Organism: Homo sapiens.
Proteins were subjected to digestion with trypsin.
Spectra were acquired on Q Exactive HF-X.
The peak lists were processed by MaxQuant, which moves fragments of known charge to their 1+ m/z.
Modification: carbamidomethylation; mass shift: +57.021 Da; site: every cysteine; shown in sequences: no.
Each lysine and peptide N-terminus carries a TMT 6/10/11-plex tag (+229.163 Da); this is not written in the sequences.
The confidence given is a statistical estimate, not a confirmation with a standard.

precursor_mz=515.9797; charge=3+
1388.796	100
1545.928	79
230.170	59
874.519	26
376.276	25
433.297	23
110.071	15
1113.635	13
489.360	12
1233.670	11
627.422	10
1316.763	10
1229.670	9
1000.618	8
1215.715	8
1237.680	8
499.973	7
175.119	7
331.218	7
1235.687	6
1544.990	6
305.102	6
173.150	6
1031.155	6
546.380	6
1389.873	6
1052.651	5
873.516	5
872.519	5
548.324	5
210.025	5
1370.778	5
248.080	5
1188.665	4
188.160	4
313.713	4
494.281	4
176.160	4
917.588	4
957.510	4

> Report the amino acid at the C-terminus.
That is lysine (K).

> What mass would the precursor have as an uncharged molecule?
First m/z − 1.00728, then × 3: 1544.917 Da.

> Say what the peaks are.
376.276 = y_1, 433.297 = y_2, 548.324 = y_3, 1052.651 = y_5, 1215.715 = y_6, 331.218 = b_1, 494.281 = b_2, 1113.635 = b_5, 1545.928 = precursor, 230.170 = whole tag

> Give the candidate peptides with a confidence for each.
TYFKDGK (confidence 98%)

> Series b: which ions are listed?
b1, b2 and b5.

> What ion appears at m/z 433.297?
m/z 433.297 is identified as y_2, representing the last 2 residues (GK), charge 1+.